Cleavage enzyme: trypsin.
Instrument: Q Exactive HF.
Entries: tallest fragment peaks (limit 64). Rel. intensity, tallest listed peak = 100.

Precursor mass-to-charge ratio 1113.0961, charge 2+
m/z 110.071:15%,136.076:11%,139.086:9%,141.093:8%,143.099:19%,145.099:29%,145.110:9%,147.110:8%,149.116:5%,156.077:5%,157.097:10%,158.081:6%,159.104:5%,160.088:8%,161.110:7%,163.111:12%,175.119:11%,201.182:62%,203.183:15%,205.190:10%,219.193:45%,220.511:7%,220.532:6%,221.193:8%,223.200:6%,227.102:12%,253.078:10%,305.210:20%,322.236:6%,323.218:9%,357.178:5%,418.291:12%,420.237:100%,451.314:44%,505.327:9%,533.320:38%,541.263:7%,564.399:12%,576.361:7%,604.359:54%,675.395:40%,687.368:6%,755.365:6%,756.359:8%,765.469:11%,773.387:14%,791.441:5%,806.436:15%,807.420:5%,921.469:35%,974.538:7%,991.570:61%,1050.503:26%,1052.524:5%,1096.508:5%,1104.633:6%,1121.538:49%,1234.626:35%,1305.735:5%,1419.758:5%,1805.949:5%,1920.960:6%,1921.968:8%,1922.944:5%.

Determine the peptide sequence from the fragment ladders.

Neutral precursor mass: 2224.178 Da, from m/z 1113.0961 at charge 2+.

y series, read from the C-terminus, starting from water plus a proton (19.018):
y1 451.314: +432.296 = K(+304.21)
y2 564.399: +113.085 = L/I
y4 765.469: +201.070 = a gap (could be N + S, in either order)
y6 991.570: +226.101 = a gap (could be E + P, in either order)
y(n) 1419.758: +428.188 = unidentified residues
y(n) 1805.949: +386.191 = unidentified residues
Spacing between the final y ion and MH+: 419.24 = D with the terminal +304.21

From a start of one proton (1.007), the b ions read from the N-terminal end:
b1 420.237: +419.230 = D with the terminal +304.21
b2 533.320: +113.083 = L/I
b3 604.359: +71.039 = A
b4 675.395: +71.036 = A
b5 806.436: +131.041 = M
b6 921.469: +115.033 = D
b7 1050.503: +129.034 = E
b8 1121.538: +71.035 = A
b9 1234.626: +113.088 = L/I

These steps get as far as [iTRAQ8plex]-DLAAMDEAL(226.101 Da)(201.070 Da)LK[iTRAQ8plex], leaving the gaps open. L is written for L/I.

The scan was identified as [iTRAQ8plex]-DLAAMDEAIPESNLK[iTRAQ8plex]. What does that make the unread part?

PE weighs 226.095, for the gap of 226.101.
SN weighs 201.075, for the gap of 201.070.
The peptide's calculated mass is 2224.187 Da.

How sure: 99%
Peak identities: 451.314 [y1], 564.399 [y2], 765.469 [y4], 991.570 [y6], 1419.758 [y10], 1805.949 [y14], 420.237 [b1], 533.320 [b2], 604.359 [b3], 675.395 [b4], 806.436 [b5], 921.469 [b6], 1050.503 [b7], 1121.538 [b8], 1234.626 [b9], 974.538 [y6-NH3], 505.327 [a2], 576.361 [a3], 227.102 [internal-PE], 541.263 [internal-PESNL], 305.210 [intact tag]